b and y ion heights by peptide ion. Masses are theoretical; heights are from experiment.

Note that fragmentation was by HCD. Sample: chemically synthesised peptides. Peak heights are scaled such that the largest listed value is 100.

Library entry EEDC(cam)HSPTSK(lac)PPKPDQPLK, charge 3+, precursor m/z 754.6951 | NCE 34
147.113 <36> = y1
259.092 <4> = b2
260.197 <15> = y2
357.250 <30> = y3
374.119 <3> = b3
461.771 <7> = y8++
485.308 <15> = y4
510.298 <80> = y9++
697.388 <61> = y6
752.922 <19> = y13++
796.438 <14> = y14++
825.483 <8> = y7
864.968 <6> = y15++
922.536 <44> = y8
1019.588 <100> = y9
1504.837 <6> = y13

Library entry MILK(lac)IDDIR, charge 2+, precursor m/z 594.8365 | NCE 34
175.119 <8> = y1
245.132 <43> = b2
288.203 <17> = y2
358.216 <4> = b3
403.230 <3> = y3
416.232 <21> = y6++
472.774 <4> = y7++
518.257 <3> = y4
558.332 <1> = b4
631.341 <12> = y5
831.457 <100> = y6
944.541 <33> = y7
1057.625 <4> = y8

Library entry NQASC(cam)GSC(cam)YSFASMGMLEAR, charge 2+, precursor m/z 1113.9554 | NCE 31
175.119 <28> = y1
243.109 <100> = b2
246.156 <54> = y2
314.146 <67> = b3
375.199 <30> = y3
401.178 <18> = b4
488.283 <23> = y4
561.209 <7> = b5
618.230 <6> = b6
619.323 <8> = y5
676.345 <50> = y6
705.262 <7> = b7
807.385 <42> = y7
894.417 <56> = y8
957.386 <3> = y17++
965.454 <59> = y9
992.905 <2> = y18++
1028.356 <2> = b9
1112.523 <30> = y10
1115.388 <1> = b10
1199.555 <60> = y11
1262.457 <2> = b11
1362.618 <15> = y12
1420.526 <1> = b13
1522.649 <25> = y13
1609.681 <7> = y14
1666.702 <20> = y15
1739.628 <1> = b16
1826.733 <14> = y16
1913.765 <5> = y17
1984.802 <9> = y18

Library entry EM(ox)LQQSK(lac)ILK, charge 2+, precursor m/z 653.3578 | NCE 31
147.113 <54> = y1
260.197 <46> = y2
277.085 <68> = b2
373.281 <30> = y3
390.169 <8> = b3
458.777 <1> = y7++
515.319 <2> = y8++
573.397 <18> = y4
588.836 <11> = y9++
646.286 <6> = b5
660.429 <66> = y5
733.319 <3> = b6
788.488 <100> = y6
916.546 <32> = y7
933.435 <2> = b7
1029.630 <67> = y8

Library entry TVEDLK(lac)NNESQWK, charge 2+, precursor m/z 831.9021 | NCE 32
147.113 <100> = y1
201.123 <80> = b2
330.166 <16> = b3
333.192 <43> = y2
445.193 <37> = b4
461.251 <24> = y3
548.283 <37> = y4
558.277 <48> = b5
677.325 <14> = y5
791.368 <31> = y6
905.411 <76> = y7
1105.527 <49> = y8
1218.611 <15> = y9
1333.638 <32> = y10
1462.681 <25> = y11

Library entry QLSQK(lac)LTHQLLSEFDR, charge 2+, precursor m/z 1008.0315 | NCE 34
175.119 <100> = y1
242.150 <11> = b2
329.182 <15> = b3
625.349 <17> = b10++
1136.606 <20> = b9
1249.690 <38> = b10
1362.774 <30> = b11

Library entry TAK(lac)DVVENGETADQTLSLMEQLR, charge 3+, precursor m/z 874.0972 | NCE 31
173.092 <14> = b2
175.119 <36> = y1
187.108 <1> = b3++
288.203 <15> = y2
338.676 <1> = y5++
373.208 <25> = b3
408.211 <1> = b7++
416.262 <27> = y3
438.734 <1> = y7++
488.235 <38> = b4
493.743 <3> = b9++
545.304 <42> = y4
587.304 <35> = b5
608.788 <1> = b11++
667.343 <1> = y11++
676.345 <75> = y5
686.372 <23> = b6
701.820 <1> = b13++
702.861 <1> = y12++
753.385 <1> = y13++
765.850 <1> = b14++
789.429 <47> = y6
815.415 <11> = b7
876.461 <100> = y7
916.431 <1> = b17++
929.457 <6> = b8
986.479 <7> = b9
989.545 <55> = y8
1038.494 <1> = b19++
1090.593 <34> = y9
1103.015 <1> = b20++
1115.521 <4> = b10
1216.569 <3> = b11
1218.651 <10> = y10
1287.606 <1> = b12
1333.678 <12> = y11
1402.633 <1> = b13
1404.715 <6> = y12
1505.763 <4> = y13
1530.692 <1> = b14
1744.824 <1> = b16

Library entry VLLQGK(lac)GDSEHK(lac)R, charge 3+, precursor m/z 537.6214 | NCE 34
175.119 <22> = y1
213.160 <75> = b2
256.651 <4> = y3++
326.244 <7> = b3
364.688 <11> = y5++
375.235 <23> = y2
422.201 <3> = y6++
450.712 <21> = y7++
512.294 <30> = y3
550.770 <20> = y8++
579.281 <91> = y9++
641.337 <12> = y4
643.310 <23> = y10++
699.852 <48> = y11++
728.369 <48> = y5
756.394 <11> = y12++
843.396 <18> = y6
900.417 <100> = y7
1100.533 <15> = y8
1157.555 <81> = y9
1285.613 <4> = y10